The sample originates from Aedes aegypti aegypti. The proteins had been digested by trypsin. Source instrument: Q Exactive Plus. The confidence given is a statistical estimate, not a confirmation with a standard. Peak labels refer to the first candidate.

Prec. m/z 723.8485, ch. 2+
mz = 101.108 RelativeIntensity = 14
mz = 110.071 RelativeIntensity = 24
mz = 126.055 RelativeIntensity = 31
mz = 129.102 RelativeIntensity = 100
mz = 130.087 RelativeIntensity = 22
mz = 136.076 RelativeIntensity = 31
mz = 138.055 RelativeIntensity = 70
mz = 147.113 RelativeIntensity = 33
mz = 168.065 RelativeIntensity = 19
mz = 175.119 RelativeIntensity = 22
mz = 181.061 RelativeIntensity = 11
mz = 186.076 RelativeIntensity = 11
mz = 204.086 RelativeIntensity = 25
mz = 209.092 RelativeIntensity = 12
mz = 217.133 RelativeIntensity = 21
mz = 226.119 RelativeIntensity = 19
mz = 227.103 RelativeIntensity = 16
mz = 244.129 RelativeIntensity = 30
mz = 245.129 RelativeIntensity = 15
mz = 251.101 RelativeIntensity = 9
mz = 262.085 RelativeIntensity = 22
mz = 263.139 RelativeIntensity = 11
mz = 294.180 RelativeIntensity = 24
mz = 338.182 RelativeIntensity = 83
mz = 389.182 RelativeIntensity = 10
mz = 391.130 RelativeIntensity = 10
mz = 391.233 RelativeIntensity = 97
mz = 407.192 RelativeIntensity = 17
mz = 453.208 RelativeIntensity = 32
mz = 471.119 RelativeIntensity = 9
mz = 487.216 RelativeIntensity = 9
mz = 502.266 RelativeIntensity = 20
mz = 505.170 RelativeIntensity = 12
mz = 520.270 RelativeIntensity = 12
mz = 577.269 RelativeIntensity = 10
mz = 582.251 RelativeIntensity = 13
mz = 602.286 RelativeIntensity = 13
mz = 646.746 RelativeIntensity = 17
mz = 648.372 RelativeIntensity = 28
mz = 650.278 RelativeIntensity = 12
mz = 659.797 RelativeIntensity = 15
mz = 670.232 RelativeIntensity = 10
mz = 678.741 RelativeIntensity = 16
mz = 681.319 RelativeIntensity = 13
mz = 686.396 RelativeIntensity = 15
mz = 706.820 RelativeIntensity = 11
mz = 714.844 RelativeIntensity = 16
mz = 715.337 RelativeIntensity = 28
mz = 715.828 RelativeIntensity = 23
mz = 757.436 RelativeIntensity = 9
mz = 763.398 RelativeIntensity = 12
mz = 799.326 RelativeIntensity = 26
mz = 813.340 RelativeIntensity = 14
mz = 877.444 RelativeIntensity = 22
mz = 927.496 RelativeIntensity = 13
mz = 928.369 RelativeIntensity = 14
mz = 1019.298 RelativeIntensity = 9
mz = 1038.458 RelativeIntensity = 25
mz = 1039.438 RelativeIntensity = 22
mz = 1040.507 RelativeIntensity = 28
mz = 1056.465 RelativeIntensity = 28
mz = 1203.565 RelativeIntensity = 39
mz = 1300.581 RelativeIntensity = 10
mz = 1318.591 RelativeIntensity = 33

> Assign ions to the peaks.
{"147.11": "y1", "294.18": "y2", "391.23": "y3", "520.27": "y4", "648.37": "y5", "763.40": "y6", "877.44": "y7", "1040.51": "y8", "1203.57": "y9", "602.29": "y9²⁺", "1318.59": "y10", "659.80": "y10²⁺", "244.13": "b2", "407.19": "b3", "799.33": "b6", "1056.47": "b8", "1300.58": "b10", "129.10": "y1-H2O", "130.09": "y1-NH3", "502.27": "y4-H2O", "226.12": "b2-H2O", "227.10": "b2-NH3", "389.18": "b3-H2O", "1038.46": "b8-H2O", "1039.44": "b8-NH3", "101.11": "a1", "714.84": "precursor-H2O²⁺", "715.34": "precursor-NH3²⁺", "217.13": "internal PF-CO", "245.13": "internal PF", "487.22": "internal NDKE", "136.08": "imm. Y"}

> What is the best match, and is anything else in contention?
KDYYNDKEPFK, firm

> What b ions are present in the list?
b2, b3, b6, b8 and b10.

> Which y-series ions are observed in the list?
y1, y2, y3, y4, y5, y6, y7, y8, y9 and y10.